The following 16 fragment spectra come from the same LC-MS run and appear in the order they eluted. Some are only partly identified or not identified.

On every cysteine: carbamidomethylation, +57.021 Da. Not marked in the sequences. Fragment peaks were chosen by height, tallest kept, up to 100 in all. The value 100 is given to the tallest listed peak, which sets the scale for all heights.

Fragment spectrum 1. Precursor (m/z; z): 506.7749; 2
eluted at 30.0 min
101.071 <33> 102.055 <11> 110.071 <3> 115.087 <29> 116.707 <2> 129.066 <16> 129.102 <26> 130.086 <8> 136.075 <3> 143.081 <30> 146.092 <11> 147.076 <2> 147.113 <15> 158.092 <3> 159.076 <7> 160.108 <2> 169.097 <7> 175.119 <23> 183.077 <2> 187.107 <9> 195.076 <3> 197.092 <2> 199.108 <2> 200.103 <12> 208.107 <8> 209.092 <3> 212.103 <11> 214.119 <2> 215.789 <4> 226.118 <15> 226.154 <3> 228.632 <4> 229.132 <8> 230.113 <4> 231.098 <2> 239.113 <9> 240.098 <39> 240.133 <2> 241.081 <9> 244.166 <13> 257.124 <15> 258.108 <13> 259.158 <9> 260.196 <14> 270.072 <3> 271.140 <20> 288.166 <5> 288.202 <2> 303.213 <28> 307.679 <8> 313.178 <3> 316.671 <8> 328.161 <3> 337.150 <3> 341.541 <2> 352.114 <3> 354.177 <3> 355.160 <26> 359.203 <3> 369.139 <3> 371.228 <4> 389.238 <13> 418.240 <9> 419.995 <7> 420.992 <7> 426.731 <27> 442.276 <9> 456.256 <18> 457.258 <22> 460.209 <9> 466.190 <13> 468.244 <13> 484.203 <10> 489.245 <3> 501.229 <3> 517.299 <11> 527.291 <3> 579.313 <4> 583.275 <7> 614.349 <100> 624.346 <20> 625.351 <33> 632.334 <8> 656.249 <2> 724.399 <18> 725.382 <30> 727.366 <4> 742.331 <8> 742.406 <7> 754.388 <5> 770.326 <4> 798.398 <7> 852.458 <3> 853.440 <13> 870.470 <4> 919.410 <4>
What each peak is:
- y1, 147.11
- y2, 260.20
- y3, 389.24
- y4, 517.30
- y5, 614.35
- y5++, 307.68
- y6, 742.41
- y7, 870.47
- b2, 143.08
- b3, 271.14
- y1-H2O, 129.10
- y1-NH3, 130.09
- y3-H2O, 371.23
- y6-H2O, 724.40
- y6-NH3, 725.38
- y7-H2O, 852.46
- y7-NH3, 853.44
- y7-H2O++, 426.73
- a2, 115.09
- int(AQQ), 328.16
- int(PQE-H2O), 337.15
- int(QQP), 354.18
- int(PQE), 355.16
- int(PQEL), 468.24
- imm. Q, 101.07
- imm. E, 102.06
Proposed sequence: AAQQPQELK, probability 99%
Mods: none
Precursor error: +0.3 ppm
Intensity explained: 45%

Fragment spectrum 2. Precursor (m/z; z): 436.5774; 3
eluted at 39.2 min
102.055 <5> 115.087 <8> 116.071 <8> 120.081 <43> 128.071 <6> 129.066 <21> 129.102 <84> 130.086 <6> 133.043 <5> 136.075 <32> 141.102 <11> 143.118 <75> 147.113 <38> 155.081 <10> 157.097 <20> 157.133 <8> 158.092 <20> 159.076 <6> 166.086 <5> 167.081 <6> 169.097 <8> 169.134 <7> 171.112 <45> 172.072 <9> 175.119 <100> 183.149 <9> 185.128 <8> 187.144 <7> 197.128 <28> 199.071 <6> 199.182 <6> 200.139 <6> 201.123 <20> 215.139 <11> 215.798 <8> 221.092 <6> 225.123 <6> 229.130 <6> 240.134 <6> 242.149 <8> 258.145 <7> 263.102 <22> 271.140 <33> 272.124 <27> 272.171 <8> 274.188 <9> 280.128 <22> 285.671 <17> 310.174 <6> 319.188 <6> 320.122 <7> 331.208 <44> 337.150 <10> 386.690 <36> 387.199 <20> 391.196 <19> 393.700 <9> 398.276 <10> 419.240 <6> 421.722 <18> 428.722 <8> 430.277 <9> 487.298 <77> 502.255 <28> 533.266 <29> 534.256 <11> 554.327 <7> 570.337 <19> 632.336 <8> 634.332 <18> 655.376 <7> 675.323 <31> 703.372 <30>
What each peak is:
- y1, 175.12
- y2, 274.19
- y3, 331.21
- y4, 430.28
- y5, 487.30
- y6, 634.33
- b4, 398.28
- y1-NH3, 158.09
- y6-CH4SO, 570.34
- b3-H2O++, 141.10
- b6-H2O, 554.33
- b7-H2O, 655.38
- int(AVS-H2O), 240.13
- int(AVS), 258.15
Proposed sequence: KVAVSSTM[Oxidation]GVGVR via the M+1 peak, probability 99%
Mods: oxidation on M8
Intensity explained: 26%

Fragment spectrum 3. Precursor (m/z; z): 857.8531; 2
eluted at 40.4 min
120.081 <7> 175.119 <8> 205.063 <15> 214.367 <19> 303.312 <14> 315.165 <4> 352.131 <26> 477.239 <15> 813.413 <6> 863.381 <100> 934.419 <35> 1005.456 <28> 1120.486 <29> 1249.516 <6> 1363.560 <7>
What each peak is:
- y1, 175.12
- y4, 477.24
- y8, 863.38
- y9, 934.42
- y10, 1005.46
- y11, 1120.49
- y12, 1249.52
- y13, 1363.56
- b2, 205.06
- b3, 352.13
- imm. F, 120.08
Proposed sequence: M[Oxidation]GFNEDAAP[Oxidation]ASDSNTR, probability 70%

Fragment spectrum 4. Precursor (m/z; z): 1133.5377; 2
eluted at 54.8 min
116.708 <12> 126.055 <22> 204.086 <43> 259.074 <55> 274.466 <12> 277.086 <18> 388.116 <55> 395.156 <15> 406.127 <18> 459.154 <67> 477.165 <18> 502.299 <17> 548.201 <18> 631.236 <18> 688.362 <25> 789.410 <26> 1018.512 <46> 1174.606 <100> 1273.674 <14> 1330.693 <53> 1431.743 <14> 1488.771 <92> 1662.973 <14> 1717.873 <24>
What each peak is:
- y4, 502.30
- y6, 688.36
- y7, 789.41
- y9, 1018.51
- y11, 1174.61
- y12, 1273.67
- y13, 1330.69
- y14, 1431.74
- y15, 1488.77
- y17, 1717.87
- b2, 277.09
- b3, 406.13
- b4, 477.17
- b5, 548.20
- b2-H2O, 259.07
- b3-H2O, 388.12
- b4-H2O, 459.15
- b6-H2O, 631.24
Proposed sequence: EM[Oxidation]EAATQGTGVGVTQTADNQLK via the M+1 peak, probability 99%
Mods: oxidation on M2
Intensity explained: 85%

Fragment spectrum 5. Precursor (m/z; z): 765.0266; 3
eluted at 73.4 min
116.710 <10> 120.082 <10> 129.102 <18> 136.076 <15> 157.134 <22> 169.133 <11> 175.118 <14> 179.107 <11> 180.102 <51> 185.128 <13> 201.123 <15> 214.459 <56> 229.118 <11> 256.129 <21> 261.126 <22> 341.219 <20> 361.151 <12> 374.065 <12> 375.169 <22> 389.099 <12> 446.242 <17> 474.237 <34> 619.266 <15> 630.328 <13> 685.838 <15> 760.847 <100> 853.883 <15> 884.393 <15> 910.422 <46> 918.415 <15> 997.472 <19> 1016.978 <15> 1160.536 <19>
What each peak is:
- y1, 175.12
- y5, 619.27
- y8, 918.42
- y13++, 760.85
- y15++, 853.88
- y16++, 910.42
- y18++, 1016.98
- b2, 261.13
- b3, 375.17
- b4, 474.24
- a4, 446.24
- int(M[Oxidation]NV), 361.15
Proposed sequence: IM[Oxidation]NVLGEPVDM[Dioxidation]KGEIGEEER, probability 40%

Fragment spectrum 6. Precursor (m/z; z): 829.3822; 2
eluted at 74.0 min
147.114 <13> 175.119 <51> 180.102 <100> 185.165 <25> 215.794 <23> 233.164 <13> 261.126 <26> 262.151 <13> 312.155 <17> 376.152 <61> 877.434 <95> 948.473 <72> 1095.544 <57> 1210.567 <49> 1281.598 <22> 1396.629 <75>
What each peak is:
- y1, 175.12
- y2, 262.15
- y8, 877.43
- y9, 948.47
- y10, 1095.54
- y11, 1210.57
- y12, 1281.60
- y13, 1396.63
- b2, 261.13
- b3, 376.15
- b3-CH4SO, 312.16
Proposed sequence: IM[Oxidation]DADFASETANLSR via the M+1 peak, probability 99%
Mods: oxidation on M2
Intensity explained: 75%

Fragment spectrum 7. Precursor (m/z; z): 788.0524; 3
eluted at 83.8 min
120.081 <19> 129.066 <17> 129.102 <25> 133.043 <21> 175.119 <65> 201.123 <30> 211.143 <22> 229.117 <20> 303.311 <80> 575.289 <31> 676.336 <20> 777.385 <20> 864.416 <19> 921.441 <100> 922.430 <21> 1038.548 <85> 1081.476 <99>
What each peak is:
- y1, 175.12
- y5, 575.29
- y6, 676.34
- y7, 777.39
- y8, 864.42
- y9, 921.44
- y10, 1081.48
- b2, 211.14
- b10, 1038.55
- int(TV), 201.12
- int(DI), 229.12
- imm. C(cam), 133.04
Proposed sequence: IPLVQN[Deamidated]GTVDIECGSTTNNTAR via the M+1 peak, probability 85%
Mods: deamidation on N6
Intensity explained: 77%

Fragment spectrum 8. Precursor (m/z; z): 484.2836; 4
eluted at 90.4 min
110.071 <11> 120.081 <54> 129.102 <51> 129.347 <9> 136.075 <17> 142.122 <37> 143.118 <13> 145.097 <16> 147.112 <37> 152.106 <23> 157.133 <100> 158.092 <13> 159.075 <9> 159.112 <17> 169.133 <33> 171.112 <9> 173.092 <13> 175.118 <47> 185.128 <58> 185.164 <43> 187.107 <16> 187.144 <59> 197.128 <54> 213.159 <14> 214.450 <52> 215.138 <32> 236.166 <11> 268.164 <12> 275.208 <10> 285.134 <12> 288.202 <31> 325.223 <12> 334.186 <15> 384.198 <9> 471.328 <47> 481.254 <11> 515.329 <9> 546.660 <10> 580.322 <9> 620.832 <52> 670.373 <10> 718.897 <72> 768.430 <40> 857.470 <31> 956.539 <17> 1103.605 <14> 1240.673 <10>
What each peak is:
- y1, 147.11
- y2, 275.21
- y4, 471.33
- y4++, 236.17
- y8, 857.47
- y9, 956.54
- y10, 1103.61
- y11, 1240.67
- y11++, 620.83
- y12++, 670.37
- y13++, 718.90
- y14++, 768.43
- b2, 215.14
- y1-H2O, 129.10
- b2-H2O, 197.13
- b3-H2O, 268.16
- a2, 187.14
- int(TA-CO), 145.10
- int(AI-CO), 157.13
- int(TA), 173.09
- int(AI), 185.13
- int(IV-CO), 185.16
- int(IV), 213.16
- int(HF), 285.13
- int(PVK), 325.22
- int(PVH), 334.19
- int(PVHF), 481.25
- int(PVHFV), 580.32
- imm. H, 110.07
- imm. F, 120.08
Proposed sequence: LTAIVPVHFVGED[Methyl]APVKK, probability 55% / LTAIVPVHFVGE[Methyl]DAPVKK, probability 30%
Same sequence; the site is what is uncertain.

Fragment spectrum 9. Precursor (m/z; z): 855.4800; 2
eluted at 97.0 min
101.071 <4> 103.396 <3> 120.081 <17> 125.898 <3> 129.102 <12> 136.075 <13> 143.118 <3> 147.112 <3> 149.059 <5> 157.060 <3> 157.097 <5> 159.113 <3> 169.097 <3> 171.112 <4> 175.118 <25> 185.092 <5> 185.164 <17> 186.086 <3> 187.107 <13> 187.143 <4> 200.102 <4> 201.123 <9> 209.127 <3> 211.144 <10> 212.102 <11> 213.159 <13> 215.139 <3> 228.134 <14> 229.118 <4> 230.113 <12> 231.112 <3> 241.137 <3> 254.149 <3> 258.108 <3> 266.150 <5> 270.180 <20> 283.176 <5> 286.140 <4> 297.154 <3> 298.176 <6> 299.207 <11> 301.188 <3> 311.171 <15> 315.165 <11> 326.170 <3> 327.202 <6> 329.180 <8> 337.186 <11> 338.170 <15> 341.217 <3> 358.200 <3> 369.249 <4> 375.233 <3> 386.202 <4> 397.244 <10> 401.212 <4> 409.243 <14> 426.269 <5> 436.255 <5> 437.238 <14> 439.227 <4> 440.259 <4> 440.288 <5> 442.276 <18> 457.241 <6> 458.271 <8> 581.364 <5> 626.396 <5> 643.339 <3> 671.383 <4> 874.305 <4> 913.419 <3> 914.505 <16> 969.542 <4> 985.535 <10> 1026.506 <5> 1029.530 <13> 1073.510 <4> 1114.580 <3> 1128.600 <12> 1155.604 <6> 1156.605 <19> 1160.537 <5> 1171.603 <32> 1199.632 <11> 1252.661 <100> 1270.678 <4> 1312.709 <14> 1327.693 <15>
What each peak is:
- y1, 175.12
- y6, 626.40
- y11, 1029.53
- y12, 1128.60
- y13, 1199.63
- y14, 1312.71
- b2, 185.09
- b3, 298.18
- b4, 397.24
- b6, 581.36
- a2, 157.10
- a3, 270.18
- a4, 369.25
Proposed sequence: SPLVIAVSSGGDAPVLAR via the M+1 peak, probability 80%

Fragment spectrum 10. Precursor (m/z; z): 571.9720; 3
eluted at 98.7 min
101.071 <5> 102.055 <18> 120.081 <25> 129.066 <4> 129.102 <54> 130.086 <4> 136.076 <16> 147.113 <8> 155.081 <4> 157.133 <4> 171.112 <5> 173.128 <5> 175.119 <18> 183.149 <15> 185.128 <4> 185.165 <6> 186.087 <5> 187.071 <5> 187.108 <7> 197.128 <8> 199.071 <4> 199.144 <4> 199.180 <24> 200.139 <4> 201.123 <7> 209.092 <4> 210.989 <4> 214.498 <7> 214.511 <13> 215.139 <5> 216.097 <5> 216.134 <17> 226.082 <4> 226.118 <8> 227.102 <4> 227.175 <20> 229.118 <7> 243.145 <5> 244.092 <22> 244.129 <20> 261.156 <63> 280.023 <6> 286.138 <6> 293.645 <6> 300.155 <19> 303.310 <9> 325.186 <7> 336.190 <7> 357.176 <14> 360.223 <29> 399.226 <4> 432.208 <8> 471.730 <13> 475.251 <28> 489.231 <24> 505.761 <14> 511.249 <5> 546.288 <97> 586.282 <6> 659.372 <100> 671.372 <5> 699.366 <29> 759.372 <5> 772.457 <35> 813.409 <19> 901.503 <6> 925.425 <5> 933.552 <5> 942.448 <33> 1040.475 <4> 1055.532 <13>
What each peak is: none
Proposed sequence: no peptide assigned

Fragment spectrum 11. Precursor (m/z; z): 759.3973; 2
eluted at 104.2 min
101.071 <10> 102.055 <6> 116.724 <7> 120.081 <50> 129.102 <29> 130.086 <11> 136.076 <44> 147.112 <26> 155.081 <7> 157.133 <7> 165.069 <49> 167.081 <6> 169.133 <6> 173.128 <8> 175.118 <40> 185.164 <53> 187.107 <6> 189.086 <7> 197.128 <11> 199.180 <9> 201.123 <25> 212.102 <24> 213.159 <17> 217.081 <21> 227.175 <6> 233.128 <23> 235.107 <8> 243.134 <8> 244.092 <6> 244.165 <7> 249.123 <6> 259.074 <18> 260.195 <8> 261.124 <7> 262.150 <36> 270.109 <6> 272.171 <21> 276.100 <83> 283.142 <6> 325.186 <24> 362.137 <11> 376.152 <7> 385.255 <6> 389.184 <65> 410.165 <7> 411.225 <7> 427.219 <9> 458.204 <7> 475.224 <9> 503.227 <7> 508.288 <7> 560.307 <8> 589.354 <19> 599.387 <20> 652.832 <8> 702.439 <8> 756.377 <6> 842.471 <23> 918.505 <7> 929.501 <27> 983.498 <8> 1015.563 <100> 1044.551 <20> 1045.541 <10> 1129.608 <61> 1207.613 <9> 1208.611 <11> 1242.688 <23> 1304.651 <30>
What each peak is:
- y1, 147.11
- y2, 260.20
- y5, 589.35
- y6, 702.44
- y9, 1015.56
- y9++, 508.29
- y10, 1129.61
- y11, 1242.69
- b2, 276.10
- b3, 389.18
- b4, 503.23
- y1-H2O, 129.10
- y1-NH3, 130.09
- b2-CH4SO, 212.10
- b2-NH3, 259.07
- b3-CH4SO, 325.19
- int(P[Oxidation]AEI), 427.22
- imm. Q, 101.07
- imm. E, 102.06
Proposed sequence: M[Oxidation]QLNP[Oxidation]AEISELIK, probability 60%

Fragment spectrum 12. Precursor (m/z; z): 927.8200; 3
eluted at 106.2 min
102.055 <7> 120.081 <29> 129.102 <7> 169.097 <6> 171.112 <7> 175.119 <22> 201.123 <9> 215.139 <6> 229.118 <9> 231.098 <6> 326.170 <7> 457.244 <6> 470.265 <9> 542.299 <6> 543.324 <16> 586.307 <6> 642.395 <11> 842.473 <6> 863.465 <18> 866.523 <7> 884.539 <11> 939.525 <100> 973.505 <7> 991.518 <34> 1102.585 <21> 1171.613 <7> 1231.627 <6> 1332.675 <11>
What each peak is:
- y1, 175.12
- y5, 543.32
- y6, 642.40
- y8, 842.47
- y9, 939.53
- y9++, 470.27
- y10, 1102.59
- y11, 1231.63
- y12, 1332.68
- b2, 229.12
- b8, 863.47
- b9, 991.52
- b9-H2O, 973.51
- b11-H2O, 1171.61
- b11-H2O++, 586.31
- a1, 102.06
- a2, 201.12
- int(PA), 169.10
- int(VA), 171.11
- int(IT), 215.14
- int(TE), 231.10
- imm. F, 120.08
Proposed sequence: EVAEAHLIQPTFITEYPAEVSPLAR, probability 90%
Mods: none
Precursor error: -0.1 ppm
Intensity explained: 89%

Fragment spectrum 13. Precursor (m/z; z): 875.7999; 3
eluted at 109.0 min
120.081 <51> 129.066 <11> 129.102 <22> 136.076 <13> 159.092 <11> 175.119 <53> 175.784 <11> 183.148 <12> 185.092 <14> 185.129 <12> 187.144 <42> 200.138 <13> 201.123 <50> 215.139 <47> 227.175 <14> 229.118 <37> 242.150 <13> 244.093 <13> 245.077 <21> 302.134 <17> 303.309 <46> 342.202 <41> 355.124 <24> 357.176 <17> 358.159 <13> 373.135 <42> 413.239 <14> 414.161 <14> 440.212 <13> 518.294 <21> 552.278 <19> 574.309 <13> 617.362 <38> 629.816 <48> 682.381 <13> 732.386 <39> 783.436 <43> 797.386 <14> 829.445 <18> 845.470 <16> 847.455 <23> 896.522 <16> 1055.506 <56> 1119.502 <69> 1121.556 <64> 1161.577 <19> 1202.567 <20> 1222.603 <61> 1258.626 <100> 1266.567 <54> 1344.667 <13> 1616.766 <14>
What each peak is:
- y1, 175.12
- y4, 518.29
- y5, 617.36
- y6, 732.39
- y7, 845.47
- y10, 1161.58
- y11, 1258.63
- y11++, 629.82
- b2, 215.14
- b8, 783.44
- b9, 896.52
- a2, 187.14
- int(LLD), 342.20
- int(LDE), 358.16
- int(PSND), 414.16
Proposed sequence: TLIQGGNVLLLDEPSNDLDVETLR via the M+1 peak, probability 90%
Mods: none
Intensity explained: 37%

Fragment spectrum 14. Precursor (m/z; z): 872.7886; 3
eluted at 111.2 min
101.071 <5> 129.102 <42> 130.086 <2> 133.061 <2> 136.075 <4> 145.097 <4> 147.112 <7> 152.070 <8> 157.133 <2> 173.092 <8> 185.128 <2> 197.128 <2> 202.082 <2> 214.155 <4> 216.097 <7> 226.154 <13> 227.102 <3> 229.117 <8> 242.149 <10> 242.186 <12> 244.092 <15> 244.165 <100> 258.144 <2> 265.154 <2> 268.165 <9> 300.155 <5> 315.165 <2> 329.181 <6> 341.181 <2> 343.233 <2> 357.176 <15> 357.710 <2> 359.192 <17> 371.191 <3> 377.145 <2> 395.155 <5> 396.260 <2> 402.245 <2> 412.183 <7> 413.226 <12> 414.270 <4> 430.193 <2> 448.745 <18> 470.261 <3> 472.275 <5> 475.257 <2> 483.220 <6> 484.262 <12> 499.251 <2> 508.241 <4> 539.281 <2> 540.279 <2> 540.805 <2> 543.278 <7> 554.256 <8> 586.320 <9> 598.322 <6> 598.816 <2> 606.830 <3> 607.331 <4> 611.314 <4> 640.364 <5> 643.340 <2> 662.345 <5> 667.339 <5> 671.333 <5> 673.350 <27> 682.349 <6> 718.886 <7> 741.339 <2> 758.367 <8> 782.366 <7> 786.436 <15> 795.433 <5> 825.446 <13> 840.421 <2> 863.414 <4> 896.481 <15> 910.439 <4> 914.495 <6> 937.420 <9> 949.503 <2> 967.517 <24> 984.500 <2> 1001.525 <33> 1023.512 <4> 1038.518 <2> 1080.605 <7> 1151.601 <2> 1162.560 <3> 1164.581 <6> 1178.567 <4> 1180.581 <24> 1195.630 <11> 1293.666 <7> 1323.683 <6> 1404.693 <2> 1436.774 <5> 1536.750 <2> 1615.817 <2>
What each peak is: none
Proposed sequence: unassigned

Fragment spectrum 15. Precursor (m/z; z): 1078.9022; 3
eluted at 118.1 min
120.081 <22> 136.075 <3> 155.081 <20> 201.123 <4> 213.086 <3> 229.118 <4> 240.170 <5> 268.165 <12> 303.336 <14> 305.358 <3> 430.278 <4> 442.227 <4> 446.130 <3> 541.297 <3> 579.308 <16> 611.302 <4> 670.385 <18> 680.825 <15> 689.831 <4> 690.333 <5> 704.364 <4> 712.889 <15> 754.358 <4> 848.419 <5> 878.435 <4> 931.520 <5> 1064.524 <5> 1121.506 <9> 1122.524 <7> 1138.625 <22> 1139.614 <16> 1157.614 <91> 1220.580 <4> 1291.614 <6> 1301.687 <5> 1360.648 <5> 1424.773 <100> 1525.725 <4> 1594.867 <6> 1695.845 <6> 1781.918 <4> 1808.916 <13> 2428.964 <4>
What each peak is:
- y4, 430.28
- y9, 931.52
- y11, 1157.61
- y11++, 579.31
- y14, 1424.77
- y14++, 712.89
- y16, 1594.87
- b2, 229.12
- b13, 1220.58
- b14, 1291.61
- b15++, 689.83
- b16, 1525.73
- b18, 1695.85
- b18++, 848.42
- b19, 1808.92
- y11-H2O, 1139.61
- b15-H2O, 1360.65
- b15-H2O++, 680.83
- b16-H2O++, 754.36
- a2, 201.12
- int(PG), 155.08
- int(GLP), 268.17
- imm. F, 120.08
- b15++ iso1, 690.33
Proposed sequence: DLAEGGLAHEGAVASFLGLPGIPETAETVALAR via the M+2 peak, probability 90%
Mods: none
Intensity explained: 76%

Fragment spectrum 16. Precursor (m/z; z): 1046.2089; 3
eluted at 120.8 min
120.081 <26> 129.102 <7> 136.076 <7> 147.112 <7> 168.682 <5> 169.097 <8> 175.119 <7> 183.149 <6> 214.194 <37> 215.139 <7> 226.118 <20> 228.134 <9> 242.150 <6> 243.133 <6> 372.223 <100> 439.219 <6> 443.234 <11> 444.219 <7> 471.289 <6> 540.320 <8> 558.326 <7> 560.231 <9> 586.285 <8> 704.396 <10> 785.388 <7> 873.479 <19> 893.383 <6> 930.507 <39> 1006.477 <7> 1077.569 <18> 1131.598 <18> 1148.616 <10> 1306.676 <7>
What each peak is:
- y1, 147.11
- y3, 372.22
- y4, 471.29
- y5, 558.33
- y8, 873.48
- y9, 930.51
- y10, 1077.57
- y11, 1148.62
- y13, 1306.68
- b6, 704.40
- y1-H2O, 129.10
- y5-H2O, 540.32
- y11-NH3, 1131.60
- int(PA), 169.10
- int(TL), 215.14
- int(PQ), 226.12
- int(VQ), 228.13
- int(LQ), 242.15
- int(PAEDF), 560.23
- imm. F, 120.08
Proposed sequence: FTLQTLPAEDFPLVQESAAFGPAFSVPQK via the M+1 peak, probability 90%
Mods: none
Intensity explained: 74%

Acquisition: The protease here was trypsin. Run on Q Exactive HF.